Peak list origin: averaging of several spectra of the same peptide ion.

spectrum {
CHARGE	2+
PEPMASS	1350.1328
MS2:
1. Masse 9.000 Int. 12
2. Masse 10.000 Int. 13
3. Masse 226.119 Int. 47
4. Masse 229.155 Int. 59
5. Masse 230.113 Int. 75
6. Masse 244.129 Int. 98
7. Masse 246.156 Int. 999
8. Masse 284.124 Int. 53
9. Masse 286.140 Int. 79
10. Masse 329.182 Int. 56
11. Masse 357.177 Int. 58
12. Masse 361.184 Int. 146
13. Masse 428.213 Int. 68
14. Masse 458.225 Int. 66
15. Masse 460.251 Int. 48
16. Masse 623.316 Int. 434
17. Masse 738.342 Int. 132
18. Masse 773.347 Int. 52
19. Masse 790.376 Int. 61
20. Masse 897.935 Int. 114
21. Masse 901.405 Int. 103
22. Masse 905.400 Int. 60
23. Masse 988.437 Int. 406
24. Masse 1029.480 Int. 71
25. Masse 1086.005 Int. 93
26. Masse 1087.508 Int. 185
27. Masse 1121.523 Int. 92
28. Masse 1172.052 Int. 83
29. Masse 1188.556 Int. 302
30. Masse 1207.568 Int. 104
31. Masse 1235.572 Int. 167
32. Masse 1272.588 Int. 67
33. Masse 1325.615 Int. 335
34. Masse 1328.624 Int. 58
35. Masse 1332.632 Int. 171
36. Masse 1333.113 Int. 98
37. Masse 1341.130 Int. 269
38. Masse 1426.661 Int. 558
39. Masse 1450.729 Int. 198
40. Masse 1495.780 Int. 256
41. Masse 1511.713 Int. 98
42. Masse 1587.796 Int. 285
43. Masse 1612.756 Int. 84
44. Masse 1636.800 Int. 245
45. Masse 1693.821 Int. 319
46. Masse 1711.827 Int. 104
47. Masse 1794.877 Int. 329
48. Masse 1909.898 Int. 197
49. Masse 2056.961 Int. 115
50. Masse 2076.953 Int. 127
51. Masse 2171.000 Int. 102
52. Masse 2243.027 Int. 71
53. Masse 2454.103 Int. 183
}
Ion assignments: 246.156 = y2, 361.184 = y3, 460.251 = y4, 623.316 = y5, 738.342 = y6, 901.405 = y7, 988.437 = y8, 1087.508 = y9, 1188.556 = y10, 1325.615 = y11, 1426.661 = y12, 1636.800 = y14, 1693.821 = y15, 1794.877 = y16, 897.935 = y16^2, 1909.898 = y17, 2056.961 = y18, 2171.000 = y19, 1086.005 = y19^2, 1121.523 = y20^2, 1172.052 = y21^2, 1207.568 = y22^2, 286.140 = b3, 357.177 = b4, 458.225 = b5, 790.376 = b8, 905.400 = b9, 1511.713 = b15, 1612.756 = b16, 1711.827 = b17, 2076.953 = b20, 2454.103 = b23, 773.347 = b8-NH3, 329.182 = a4, 1341.130 = p-H2O^2, 226.119 = int. ATA-H2O, 244.129 = int. ATA
Top candidate: GVEATANFDTGPLTHTVSYDYVDAR
How sure: 99%
Theoretical neutral mass: 2698.2511 Da; Bonds covered: 20 of 24; Taxon: Escherichia coli; Order not shown by the fragments: G1-E3, P12-L13, A24-R25

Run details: Sample: Escherichia coli. Dissociation method: HCD.